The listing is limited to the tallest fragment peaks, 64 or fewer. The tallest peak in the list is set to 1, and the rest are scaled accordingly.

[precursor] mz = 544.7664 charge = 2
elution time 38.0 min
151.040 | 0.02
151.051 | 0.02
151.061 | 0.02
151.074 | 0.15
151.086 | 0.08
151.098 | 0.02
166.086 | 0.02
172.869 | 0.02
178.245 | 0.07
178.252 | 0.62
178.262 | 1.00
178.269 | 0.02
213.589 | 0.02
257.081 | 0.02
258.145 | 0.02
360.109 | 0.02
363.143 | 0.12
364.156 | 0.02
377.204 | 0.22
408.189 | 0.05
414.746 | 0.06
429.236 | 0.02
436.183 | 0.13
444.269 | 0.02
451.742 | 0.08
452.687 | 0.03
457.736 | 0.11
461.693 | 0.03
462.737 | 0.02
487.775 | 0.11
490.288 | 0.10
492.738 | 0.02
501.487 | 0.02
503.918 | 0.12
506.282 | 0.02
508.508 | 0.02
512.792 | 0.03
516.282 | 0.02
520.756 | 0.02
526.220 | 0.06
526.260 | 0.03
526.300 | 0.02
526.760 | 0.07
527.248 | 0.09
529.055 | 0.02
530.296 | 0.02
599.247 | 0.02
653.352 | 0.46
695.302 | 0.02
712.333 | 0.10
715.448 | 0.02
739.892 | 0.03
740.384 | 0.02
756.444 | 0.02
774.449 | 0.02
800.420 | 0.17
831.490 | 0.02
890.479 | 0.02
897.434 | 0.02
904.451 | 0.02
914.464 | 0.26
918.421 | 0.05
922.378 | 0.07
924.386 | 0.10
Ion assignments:
* 258.145 = y2-H2O
* 377.204 = y3
* 408.189 = a4
* 436.183 = b4
* 457.736 = y7++
* 490.288 = y4
* 492.738 = y8-NH3++
* 599.247 = b5
* 653.352 = y5
* 695.302 = b6-NH3
* 712.333 = b6
* 800.420 = y6
* 897.434 = y7-NH3
* 914.464 = y7
Rank 1: SSNFYITEK, almost certain, 99%
Precursor error: -0.3 ppm | From protein: Engulfment and cell motility protein 1 (ELMO1, Q92556) | Residues: 56-64 | Measured neutral mass: 1087.518 Da | Order taken from the database: T7-K9

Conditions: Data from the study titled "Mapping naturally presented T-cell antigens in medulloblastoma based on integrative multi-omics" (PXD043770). The sample comes from Homo sapiens. Conditions of this sample: material: brain tumor tissue; clinical group: medulloblastoma; extract: HLA class I immunoprecipitation (W6/32). These peptides were analyzed without prior protease digestion. Setup: Orbitrap Fusion Lumos, CID.